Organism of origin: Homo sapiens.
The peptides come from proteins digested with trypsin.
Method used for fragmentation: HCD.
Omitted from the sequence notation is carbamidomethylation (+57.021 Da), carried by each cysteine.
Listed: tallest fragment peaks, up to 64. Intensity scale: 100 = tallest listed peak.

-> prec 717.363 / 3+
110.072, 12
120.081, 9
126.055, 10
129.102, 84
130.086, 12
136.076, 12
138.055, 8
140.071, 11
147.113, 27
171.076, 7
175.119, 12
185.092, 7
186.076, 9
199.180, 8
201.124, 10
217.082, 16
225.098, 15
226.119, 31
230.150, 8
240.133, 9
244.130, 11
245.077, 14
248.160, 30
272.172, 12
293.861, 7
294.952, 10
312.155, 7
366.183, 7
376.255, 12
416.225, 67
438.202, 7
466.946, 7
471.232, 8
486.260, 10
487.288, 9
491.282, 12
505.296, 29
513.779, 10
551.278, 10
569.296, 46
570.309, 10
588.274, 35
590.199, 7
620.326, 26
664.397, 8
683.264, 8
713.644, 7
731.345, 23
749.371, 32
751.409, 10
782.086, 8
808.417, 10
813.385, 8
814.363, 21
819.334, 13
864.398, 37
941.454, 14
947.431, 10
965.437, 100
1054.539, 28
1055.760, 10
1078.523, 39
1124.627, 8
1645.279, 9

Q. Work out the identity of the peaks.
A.
y8 965.437
y1-H2O 129.102
b5-H2O 569.296
y9 1078.523
y7 864.398
y6 749.371
y2 248.160
y4 505.296
b9-H2O 1054.539
y1 147.113
y5 620.326
y6-H2O 731.345
internal-TD 217.082
internal-ED 245.077
b8-H2O 941.454
y3 376.255
y1-NH3 130.086
internal-DK 244.130
y8-H2O 947.431
y4-H2O 487.288
y2-H2O 230.150
b8-H2O^2+ 471.232
y6-H2O^2+ 366.183

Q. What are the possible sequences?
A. ETDKIKEDILTDEDEKTK
Reliability: 99%
Other contenders: n/a

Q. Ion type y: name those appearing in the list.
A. y1, y2, y3, y4, y5, y6, y7, y8 and y9.

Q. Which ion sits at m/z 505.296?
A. That peak, m/z 505.296, is y4: the last 4 residues (EKTK), charge 1+.